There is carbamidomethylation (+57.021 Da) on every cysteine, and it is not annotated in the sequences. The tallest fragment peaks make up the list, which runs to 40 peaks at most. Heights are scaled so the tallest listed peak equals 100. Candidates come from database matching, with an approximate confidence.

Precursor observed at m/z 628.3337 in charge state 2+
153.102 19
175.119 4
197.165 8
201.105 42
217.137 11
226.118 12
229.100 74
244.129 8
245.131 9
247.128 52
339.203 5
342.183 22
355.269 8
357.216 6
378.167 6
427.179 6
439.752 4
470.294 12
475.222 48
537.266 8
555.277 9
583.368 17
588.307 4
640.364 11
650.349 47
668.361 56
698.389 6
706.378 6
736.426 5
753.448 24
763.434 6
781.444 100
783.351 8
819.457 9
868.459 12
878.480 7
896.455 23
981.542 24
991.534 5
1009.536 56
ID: [-17.0265]-QSLDKLLPMID (prob. 0.99)
PTMs: cyclisation to pyroglutamate on the N-terminus; Theoretical neutral mass: 1254.6530 Da; Matched intensity: 82%; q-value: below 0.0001; Source protein: NAD(P) transhydrogenase subunit beta (pntB, Q5LPM9); Position in protein: 467-477; Organism: Ruegeria pomeroyi; Measured neutral mass: 1254.653 Da; Order taken from the database: Q1-D4, I10-D11
Assigned peaks:
ion	m/z
y2	247.13
y3	378.17
y4	475.22
y5	588.31
b4	427.18
b5	555.28
b6	668.36
b7	781.44
b8²⁺	439.75
b9	1009.54
b5-H2O	537.27
b6-H2O	650.35
b7-H2O	763.43
b9-H2O	991.53
a6	640.36
a7	753.45
a9	981.54
internal PM-CO	201.11
internal MI-CO	217.14
internal PM	229.10
internal DK	244.13
internal MI	245.13
internal LPM	342.18
internal KLL	355.27
internal LDK	357.22
internal LDKL	470.29

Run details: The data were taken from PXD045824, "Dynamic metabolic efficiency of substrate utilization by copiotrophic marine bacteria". Organisms in this study: Alteromonas macleodii and Ruegeria pomeroyi DSS-3. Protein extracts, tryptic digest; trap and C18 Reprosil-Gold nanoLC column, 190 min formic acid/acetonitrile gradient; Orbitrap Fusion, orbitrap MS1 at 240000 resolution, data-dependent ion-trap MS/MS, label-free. Sample conditions: strain: DSS-3; material: cells; medium: acetate. The sample was digested using trypsin. The spectra were recorded on Orbitrap Fusion.